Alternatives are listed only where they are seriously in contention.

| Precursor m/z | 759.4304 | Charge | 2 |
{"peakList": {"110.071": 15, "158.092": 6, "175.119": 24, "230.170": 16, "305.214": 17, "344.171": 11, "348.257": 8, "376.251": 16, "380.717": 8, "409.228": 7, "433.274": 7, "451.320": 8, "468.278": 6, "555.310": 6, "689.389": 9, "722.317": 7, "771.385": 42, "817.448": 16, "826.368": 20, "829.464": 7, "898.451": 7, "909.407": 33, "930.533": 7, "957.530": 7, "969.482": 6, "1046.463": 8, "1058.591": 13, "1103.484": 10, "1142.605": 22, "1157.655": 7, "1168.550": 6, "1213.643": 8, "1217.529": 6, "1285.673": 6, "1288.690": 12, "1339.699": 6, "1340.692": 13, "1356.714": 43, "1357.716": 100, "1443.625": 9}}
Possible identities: {"[TMTpro]-AGQQAGLQVWR": 0.99}
Modifications: a TMTpro tag on the N-terminus; Calculated mass: 1516.8435 Da; Precursor mass error: +1.8 ppm; Intensity explained: 30%; Protein: Scinderin (Scin, Q60604); Location: 13-23; Organism: Mus musculus
Peak annotations: 175.12 -> y1, 829.46 -> y7, 957.53 -> y8, 1142.61 -> y10, 376.25 -> b1, 433.27 -> b2, 689.39 -> b4, 817.45 -> b6, 930.53 -> b7, 1058.59 -> b8, 1157.66 -> b9, 158.09 -> y1-NH3, 344.17 -> y2-NH3, 348.26 -> a1, 305.21 -> cleaved tag

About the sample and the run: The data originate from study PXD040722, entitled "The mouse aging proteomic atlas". The sample is from Mus musculus. The sample: strain: C57BL/6J; genotype: wild type; mixed in run: ages 6, 15, 24 and 30 months. Proteolysis was carried out with trypsin. Spectra were acquired on Orbitrap Fusion Lumos.